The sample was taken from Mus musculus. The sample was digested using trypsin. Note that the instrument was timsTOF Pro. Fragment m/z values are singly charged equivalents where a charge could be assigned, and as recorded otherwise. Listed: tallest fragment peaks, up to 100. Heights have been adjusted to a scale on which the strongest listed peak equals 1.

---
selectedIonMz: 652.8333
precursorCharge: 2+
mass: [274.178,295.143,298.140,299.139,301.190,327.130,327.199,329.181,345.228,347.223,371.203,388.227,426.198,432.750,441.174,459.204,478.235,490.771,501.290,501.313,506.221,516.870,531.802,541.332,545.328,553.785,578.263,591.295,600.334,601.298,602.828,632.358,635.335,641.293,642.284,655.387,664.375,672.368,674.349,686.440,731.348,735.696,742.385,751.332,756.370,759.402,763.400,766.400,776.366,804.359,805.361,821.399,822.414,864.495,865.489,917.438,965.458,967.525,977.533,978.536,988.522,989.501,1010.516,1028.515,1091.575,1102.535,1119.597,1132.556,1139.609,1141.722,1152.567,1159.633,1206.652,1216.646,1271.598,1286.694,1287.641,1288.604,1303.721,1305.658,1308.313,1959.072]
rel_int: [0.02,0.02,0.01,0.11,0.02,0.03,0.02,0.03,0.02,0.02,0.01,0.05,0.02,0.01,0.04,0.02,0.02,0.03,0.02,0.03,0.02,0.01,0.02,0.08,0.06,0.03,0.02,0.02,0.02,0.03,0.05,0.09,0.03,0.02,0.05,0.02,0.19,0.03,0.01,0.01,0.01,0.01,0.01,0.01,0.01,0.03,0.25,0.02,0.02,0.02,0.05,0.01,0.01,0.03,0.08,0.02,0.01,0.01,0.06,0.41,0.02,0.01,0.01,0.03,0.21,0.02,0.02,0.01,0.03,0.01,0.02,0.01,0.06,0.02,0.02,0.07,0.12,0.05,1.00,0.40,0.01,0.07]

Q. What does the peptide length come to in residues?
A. Residues: 9.

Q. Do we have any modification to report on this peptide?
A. Yes, list lactylation on K4.

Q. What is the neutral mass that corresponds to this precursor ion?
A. 1303.652 Da, from (m/z − 1.00728) × 2.

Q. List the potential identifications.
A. YYNK[+72.0211]YINVR
Posterior probability: 90%

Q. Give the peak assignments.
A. 299.14 -> a2, 327.13 -> b2, 327.20 -> int. INV, 371.20 -> y3-NH3, 388.23 -> y3, 432.75 -> y6^2, 441.17 -> b3, 501.31 -> y4, 641.29 -> b4, 664.38 -> y5, 804.36 -> b5, 864.50 -> y6, 917.44 -> b6, 978.54 -> y7

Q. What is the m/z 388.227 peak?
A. m/z 388.227 is identified as y3, representing the last 3 residues (NVR), charge 1+.